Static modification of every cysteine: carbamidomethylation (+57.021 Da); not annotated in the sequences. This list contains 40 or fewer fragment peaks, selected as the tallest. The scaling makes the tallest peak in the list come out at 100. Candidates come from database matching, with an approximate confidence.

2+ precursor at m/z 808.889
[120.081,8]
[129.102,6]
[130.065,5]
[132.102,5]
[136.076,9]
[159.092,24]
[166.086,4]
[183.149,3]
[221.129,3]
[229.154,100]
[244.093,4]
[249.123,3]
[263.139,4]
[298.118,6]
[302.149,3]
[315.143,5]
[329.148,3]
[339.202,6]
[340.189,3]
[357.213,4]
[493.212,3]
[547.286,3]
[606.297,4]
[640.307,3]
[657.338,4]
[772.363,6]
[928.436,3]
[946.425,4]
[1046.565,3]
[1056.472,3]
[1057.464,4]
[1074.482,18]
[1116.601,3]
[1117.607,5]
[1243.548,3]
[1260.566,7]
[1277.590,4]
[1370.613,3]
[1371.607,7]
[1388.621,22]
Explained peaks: 132.102 y1, 159.092 immonium W, 229.154 y2, 315.143 QW internal, 339.202 b3-H2O, 340.189 b3-NH3, 357.213 b3, 640.307 b5-NH3, 657.338 b5, 772.363 b6, 946.425 b8, 1056.472 b9-H2O, 1057.464 b9-NH3, 1074.482 b9, 1243.548 b10-NH3, 1260.566 b10, 1370.613 b11-H2O, 1371.607 b11-NH3, 1388.621 b11
Sequence: KDINWDSSQWQPL
Assignment confidence: 99%
Next best: none
Chemical formula: C73H105N19O23; Explained intensity: 72%; Bonds covered: 8 of 12; Protein: Regulator of nonsense transcripts 1 (UPF1, Q92900); Observed mass: 1615.763 Da; Order not shown by the fragments: K1-I3, N4-W5

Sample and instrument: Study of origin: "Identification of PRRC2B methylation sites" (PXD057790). Sample organism: Homo sapiens. The sample: strain: HEK 293T; extract: chymotrypsin digest. The protease here was chymotrypsin. Fragmentation was carried out by HCD, with Q Exactive as the instrument.